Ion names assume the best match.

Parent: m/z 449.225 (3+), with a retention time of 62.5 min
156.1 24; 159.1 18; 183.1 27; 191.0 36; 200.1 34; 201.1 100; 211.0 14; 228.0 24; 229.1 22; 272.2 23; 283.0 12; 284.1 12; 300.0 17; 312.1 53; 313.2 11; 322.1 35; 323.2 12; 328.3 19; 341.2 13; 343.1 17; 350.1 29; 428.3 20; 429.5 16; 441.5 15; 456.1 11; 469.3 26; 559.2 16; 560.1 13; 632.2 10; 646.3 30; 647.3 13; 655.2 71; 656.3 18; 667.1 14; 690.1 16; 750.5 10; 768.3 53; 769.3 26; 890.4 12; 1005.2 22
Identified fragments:
mz,ion
200.1,a2
211.0,b2-NH3
228.0,b2
284.1,y2
341.2,y3 or b3
428.3,y4
456.1,b4
559.2,y5
646.3,y6
647.3,y6 M+1
890.4,y8
1005.2,y9 or b9
Candidates, best first:
1. LNIDMLSMSGHK (0.99)
Modified residues: none | Share of listed intensity explained: 23% | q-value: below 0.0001 | Protein match: Cysteine desulfurase IscS (iscS, D6GRC9) | Position in protein: 193-204 | Taxon: Filifactor alocis

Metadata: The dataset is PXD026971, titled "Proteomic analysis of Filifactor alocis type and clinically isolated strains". Taxon: Filifactor alocis. The sample: material: cells; medium: fastidious anaerobe agar; time: 3 days; extract: tryptic digest (PreOmics iST). Protein cleavage by trypsin. Fragmentation by HCD; spectra measured on Orbitrap Fusion. Fragment m/z values are accurate only to about 0.5.